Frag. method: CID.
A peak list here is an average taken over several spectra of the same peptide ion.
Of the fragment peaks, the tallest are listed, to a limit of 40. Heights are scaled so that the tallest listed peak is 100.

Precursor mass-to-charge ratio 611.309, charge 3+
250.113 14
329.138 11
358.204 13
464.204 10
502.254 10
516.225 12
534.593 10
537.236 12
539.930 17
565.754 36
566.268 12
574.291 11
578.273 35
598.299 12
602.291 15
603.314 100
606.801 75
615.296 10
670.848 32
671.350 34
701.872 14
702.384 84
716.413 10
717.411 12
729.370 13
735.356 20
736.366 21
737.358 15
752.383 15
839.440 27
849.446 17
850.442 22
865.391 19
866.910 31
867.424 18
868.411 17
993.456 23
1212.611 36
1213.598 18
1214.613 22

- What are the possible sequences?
  VDNYKPFEHVWLER
Confidence in the match: 99%
Not ruled out: none in contention

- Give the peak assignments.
  603.314 (y4); 702.384 (y5); 606.801 (y9++); 565.754 (b9++); 1212.611 (y9); 578.273 (y13+++); 671.350 (y10++ isotope); 670.848 (y10++); 866.910 (y13++); 839.440 (y6); 993.456 (b8); 1214.613 (y9 2nd isotope); 867.424 (y13++ isotope); 1213.598 (y9 isotope); 539.930 (y12+++); 602.291 (b5-H2O); 752.383 (y11++); 598.299 (y9-NH3++); 329.138 (b3); 615.296 (b10++); 502.254 (KPFE internal)